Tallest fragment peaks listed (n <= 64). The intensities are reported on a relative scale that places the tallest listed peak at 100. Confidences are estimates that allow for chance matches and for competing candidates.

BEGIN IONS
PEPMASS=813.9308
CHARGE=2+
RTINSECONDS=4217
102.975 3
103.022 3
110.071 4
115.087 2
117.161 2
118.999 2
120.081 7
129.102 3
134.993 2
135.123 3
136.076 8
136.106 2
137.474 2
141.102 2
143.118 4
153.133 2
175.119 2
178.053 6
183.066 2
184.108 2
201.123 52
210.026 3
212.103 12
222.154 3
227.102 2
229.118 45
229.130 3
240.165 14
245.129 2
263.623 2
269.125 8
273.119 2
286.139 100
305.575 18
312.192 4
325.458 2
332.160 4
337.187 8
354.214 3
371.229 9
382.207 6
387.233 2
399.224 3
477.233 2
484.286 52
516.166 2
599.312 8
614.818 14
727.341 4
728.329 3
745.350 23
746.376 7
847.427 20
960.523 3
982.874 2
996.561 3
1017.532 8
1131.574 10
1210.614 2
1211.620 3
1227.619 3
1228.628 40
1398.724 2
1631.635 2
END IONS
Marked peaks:
m/z 153.133: y_1 +K(+6)
m/z 240.165: y_2 +S
m/z 387.233: y_3 +F
m/z 484.286: y_4 +P
m/z 599.312: y_5 +D
m/z 746.376: y_6 +F
m/z 847.427: y_7 +T
m/z 1017.532: y_9 +GL
m/z 1131.574: y_10 +N
m/z 1228.628: y_11 +P
m/z 614.818: y_11^2
m/z 1398.724: y_13 +GL
m/z 229.118: b_2 +DI
m/z 286.139: b_3 +G
m/z 399.224: b_4 +L
m/z 135.123: y_1-18
m/z 136.106: y_1-17
m/z 222.154: y_2-18
m/z 1210.614: y_11-18
m/z 201.123: a_2
m/z 371.229: a_4
m/z 184.108: int PN-28
m/z 212.103: int PN
m/z 245.129: int PF
m/z 269.125: int PNG
m/z 332.160: int PFS
m/z 382.207: int GLPN
m/z 477.233: int LTFD
m/z 120.081: imm(F)
Match: DIGLPNGLTFDPFSK(+6)
Confidence: firm, 99%
Modified residues: a heavy SILAC label on K15 | Precursor mass error: +4.5 ppm | Bonds covered: 12 of 14 | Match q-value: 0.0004 | Neutral mass: 1625.847 Da

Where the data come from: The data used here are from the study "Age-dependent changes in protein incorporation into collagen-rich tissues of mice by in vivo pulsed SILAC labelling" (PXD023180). In terms of species, the sample is from Mus musculus. Conditions of this sample: treatment: pulsed SILAC heavy lysine diet. Peptides were produced with trypsin as the protease. The technique used to fragment the peptides was HCD.